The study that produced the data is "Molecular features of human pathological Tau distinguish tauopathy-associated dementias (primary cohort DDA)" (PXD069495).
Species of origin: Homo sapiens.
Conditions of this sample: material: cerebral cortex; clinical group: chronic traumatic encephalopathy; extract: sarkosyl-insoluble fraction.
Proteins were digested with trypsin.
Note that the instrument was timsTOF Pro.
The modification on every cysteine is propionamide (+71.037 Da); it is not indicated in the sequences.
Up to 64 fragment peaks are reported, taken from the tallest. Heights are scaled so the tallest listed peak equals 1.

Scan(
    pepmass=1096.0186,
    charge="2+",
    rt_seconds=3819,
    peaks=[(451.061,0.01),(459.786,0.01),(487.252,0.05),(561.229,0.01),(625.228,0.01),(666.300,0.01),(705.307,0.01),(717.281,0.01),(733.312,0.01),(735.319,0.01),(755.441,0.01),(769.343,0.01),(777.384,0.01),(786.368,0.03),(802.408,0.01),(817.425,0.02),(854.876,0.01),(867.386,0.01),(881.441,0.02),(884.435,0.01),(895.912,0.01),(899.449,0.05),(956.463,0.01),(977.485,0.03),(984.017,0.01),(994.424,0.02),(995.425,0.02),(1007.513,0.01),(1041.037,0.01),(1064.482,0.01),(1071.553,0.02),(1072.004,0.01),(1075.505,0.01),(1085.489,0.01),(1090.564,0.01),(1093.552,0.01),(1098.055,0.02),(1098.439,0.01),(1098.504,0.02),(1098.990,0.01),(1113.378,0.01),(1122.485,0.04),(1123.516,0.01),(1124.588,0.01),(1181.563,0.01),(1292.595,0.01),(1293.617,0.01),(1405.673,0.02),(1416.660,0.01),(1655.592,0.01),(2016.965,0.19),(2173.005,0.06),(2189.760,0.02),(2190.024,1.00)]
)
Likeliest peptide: SSPGTQDLLGIQTGM(+15.99)MAPENK
Match confidence: tentative
Close rivals: SSPGTQDLLGIQTGMM(+15.99)APENK (tentative)
The site of the modification is ambiguous.
Species: Homo sapiens
Explained peaks, taking the likeliest candidate:
* 487.252 = y4
* 994.424 = y9
* 1122.485 = y10
* 1292.595 = y12
* 1405.673 = y13
* 881.441 = y16^2
* 2016.965 = y19
* 786.368 = b8
* 899.449 = b9
* 956.463 = b10
* 769.343 = b8-NH3